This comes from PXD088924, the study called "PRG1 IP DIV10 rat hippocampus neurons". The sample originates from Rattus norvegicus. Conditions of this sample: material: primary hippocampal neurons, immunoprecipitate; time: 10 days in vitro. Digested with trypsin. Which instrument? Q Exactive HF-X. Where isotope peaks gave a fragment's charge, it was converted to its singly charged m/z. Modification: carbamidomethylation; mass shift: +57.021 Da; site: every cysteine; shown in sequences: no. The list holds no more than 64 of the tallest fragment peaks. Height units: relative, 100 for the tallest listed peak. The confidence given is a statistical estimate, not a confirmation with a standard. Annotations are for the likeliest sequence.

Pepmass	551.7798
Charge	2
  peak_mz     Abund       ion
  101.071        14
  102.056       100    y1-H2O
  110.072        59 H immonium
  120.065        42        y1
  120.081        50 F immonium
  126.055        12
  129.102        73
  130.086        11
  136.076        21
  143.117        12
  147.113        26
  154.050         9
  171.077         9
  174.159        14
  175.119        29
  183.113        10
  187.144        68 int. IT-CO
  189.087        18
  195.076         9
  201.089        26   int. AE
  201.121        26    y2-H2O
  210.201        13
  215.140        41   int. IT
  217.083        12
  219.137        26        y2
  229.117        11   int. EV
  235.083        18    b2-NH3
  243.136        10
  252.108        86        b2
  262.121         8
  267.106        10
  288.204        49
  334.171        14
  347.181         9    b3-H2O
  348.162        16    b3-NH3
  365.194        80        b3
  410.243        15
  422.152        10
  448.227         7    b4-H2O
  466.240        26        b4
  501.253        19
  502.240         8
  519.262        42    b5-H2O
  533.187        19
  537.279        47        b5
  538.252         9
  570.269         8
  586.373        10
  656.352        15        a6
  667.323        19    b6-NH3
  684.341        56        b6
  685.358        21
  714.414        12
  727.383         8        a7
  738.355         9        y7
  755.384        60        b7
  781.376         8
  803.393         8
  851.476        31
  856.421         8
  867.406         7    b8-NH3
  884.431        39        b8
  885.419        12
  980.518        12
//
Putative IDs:
1) NHITAFAEVT - 99%
Calculated monoisotopic mass: 1101.5455 Da; Share of listed intensity explained: 63%; Bond coverage: 8 of 9; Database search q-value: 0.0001; Organism: Rattus norvegicus; Residues whose order the peaks leave open: N1-H2